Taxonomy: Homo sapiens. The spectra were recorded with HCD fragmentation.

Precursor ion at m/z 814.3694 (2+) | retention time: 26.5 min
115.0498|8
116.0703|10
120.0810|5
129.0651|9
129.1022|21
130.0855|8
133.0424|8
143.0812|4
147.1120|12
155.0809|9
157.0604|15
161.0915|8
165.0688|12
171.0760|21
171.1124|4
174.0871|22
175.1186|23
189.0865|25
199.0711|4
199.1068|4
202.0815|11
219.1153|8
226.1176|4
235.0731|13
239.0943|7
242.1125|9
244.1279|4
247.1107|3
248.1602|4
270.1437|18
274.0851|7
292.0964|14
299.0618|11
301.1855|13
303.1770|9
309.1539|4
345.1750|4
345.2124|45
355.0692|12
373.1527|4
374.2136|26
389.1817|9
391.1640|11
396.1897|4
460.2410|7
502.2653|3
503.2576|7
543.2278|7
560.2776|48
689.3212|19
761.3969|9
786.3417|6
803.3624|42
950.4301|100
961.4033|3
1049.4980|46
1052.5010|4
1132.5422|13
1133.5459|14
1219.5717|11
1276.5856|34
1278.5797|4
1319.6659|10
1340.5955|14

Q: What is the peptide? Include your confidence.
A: STVGSM(+15.99)VFNEGEAQR
How sure: near certain, 99%
Alternatives: none close

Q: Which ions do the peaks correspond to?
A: imm(F) at 120.08, a2 at 161.09, b2-H2O at 171.08, y1 at 175.12, b2 at 189.09, internal M(+15.99)V-CO at 219.12, internal VGS-H2O at 226.12, internal SM(+15.99) at 235.07, internal VGS at 244.13, internal M(+15.99)V at 247.11, b3-H2O at 270.14, internal GSM(+15.99)-H2O at 274.09, internal GSM(+15.99) at 292.10, y2 at 303.18, b4 at 345.18, y3 at 374.21, internal VGSM(+15.99) at 391.16, y4 at 503.26, y5 at 560.28, y6 at 689.32, y7-NH3 at 786.34, y7 at 803.36, y8 at 950.43, y9 at 1049.50, y10-CH4SO at 1132.54, y10-CH4SO iso1 at 1133.55, y11-CH4SO at 1219.57, y12-CH4SO at 1276.59, y12 at 1340.60

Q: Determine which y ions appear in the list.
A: y1, y2, y3, y4, y5, y6, y7, y8, y9 and y12.

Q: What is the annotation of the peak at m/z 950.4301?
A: The identity of the m/z 950.4301 peak is y8: the last 8 residues (FNEGEAQR), charge 1+.

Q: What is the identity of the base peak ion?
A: The ion y8 gives the peak at m/z 950.4301; it corresponds to the last 8 residues (FNEGEAQR), charge 1+.

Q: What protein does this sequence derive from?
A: Ribosome-binding protein 1 (RRBP1, Q9P2E9), residues 655 to 669.